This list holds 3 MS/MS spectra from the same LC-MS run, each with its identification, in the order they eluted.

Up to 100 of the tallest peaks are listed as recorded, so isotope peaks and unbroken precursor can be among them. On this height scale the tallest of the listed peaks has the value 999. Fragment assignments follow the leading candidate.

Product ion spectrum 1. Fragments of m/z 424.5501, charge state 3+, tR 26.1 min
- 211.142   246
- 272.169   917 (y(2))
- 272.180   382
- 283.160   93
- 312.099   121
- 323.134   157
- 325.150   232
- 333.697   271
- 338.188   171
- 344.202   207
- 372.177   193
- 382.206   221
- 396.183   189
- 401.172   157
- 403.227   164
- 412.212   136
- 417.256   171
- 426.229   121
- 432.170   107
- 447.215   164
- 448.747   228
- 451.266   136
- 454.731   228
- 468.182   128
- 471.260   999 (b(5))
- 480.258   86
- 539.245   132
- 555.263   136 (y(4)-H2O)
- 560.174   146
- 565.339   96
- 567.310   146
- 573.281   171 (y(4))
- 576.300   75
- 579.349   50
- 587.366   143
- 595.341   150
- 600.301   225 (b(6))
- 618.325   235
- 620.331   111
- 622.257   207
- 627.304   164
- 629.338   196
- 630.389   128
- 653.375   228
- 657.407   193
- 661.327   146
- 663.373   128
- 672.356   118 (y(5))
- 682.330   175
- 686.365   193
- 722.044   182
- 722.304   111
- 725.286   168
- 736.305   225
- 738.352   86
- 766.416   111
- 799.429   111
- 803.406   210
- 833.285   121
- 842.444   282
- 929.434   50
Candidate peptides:
- ADGKVEVWDPR (fairly confident)
Modifications: none
Backbone bonds with an ion: 4 of 10
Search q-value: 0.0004
Protein: Stalk cross-band protein StpC (stpC, A0A0H3CAU4)
Precursor neutral mass: 1270.628 Da

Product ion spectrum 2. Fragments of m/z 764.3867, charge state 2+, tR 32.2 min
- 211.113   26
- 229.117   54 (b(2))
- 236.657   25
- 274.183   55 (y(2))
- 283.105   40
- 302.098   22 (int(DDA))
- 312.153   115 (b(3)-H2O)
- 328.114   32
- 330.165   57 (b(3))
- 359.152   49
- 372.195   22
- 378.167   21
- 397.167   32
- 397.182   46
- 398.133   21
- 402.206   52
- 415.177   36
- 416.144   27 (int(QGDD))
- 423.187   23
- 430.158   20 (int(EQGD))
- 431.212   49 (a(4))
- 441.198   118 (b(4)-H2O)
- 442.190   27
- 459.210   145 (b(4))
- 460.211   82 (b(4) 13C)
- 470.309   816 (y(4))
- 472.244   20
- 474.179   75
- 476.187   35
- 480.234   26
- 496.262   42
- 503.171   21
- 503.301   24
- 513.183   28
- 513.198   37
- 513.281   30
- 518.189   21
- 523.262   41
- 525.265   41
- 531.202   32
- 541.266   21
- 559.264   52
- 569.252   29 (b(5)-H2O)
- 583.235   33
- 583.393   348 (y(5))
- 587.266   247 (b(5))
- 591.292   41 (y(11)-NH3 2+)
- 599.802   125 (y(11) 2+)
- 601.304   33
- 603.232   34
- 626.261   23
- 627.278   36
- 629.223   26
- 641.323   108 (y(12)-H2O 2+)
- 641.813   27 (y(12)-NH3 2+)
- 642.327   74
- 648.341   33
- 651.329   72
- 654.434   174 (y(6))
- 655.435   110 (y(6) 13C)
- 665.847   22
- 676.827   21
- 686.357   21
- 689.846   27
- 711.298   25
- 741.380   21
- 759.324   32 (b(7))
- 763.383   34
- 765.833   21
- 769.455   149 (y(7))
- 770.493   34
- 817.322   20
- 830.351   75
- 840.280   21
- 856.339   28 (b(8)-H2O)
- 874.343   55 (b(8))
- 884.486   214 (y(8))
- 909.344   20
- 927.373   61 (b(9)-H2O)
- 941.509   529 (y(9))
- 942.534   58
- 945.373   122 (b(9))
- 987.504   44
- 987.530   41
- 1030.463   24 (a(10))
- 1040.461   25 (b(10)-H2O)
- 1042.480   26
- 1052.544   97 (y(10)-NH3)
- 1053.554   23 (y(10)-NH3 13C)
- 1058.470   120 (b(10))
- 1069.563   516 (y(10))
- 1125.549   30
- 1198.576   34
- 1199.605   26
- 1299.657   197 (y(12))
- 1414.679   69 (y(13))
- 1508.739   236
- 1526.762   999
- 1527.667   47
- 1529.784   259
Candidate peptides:
- IDTEQGDDALPVVR (confident)
Modifications: none
Backbone bonds with an ion: 11 of 13
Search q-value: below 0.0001
Protein: Cell division ATP-binding protein FtsE (ftsE, A0A0H3CBQ9)
Precursor neutral mass: 1526.759 Da

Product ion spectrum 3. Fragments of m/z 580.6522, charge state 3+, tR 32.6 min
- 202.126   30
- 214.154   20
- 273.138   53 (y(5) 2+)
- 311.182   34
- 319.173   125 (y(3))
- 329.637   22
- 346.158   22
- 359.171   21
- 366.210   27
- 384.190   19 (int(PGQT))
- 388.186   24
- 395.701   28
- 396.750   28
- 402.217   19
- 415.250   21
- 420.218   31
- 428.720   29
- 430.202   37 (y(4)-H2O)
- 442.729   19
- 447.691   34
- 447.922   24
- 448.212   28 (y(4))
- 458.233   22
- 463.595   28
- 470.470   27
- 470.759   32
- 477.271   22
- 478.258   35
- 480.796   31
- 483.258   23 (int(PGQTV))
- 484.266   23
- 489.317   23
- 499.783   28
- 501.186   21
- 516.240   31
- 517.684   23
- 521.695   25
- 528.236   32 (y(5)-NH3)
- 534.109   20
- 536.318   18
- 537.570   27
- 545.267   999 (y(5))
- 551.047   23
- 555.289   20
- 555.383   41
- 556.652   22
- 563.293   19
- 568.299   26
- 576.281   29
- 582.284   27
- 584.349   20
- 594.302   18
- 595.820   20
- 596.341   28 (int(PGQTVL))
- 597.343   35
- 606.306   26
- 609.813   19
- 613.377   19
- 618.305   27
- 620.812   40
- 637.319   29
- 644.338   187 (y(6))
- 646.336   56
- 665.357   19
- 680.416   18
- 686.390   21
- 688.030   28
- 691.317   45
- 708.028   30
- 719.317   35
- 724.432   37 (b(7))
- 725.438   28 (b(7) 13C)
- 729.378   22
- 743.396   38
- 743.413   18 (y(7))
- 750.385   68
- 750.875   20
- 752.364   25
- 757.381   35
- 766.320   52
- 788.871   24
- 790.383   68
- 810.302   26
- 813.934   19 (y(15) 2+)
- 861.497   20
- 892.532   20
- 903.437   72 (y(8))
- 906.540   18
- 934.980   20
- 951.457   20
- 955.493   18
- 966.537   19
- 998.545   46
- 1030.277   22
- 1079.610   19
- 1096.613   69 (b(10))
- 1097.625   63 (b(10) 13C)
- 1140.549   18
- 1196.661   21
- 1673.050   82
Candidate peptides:
- LKPGQTVLC[+57.0215]VVPESGR (confident)
Modifications: carbamidomethylation on C9
Backbone bonds with an ion: 8 of 15
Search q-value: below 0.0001
Protein: 3-oxoacyl-(Acyl-carrier-protein) synthase III (CCNA_00908, A0A0H3C4X0)
Precursor neutral mass: 1738.935 Da

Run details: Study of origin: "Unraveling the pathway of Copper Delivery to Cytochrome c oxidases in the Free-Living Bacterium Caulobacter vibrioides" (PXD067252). The sample material stems from Caulobacter vibrioides NA1000. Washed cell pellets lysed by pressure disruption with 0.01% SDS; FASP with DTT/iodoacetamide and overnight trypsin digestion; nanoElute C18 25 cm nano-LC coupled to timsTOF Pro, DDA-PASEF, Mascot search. Sample conditions: strain: NA1000; material: whole cells. The peptides come from proteins digested with trypsin. Mass spectrometer: timsTOF Pro.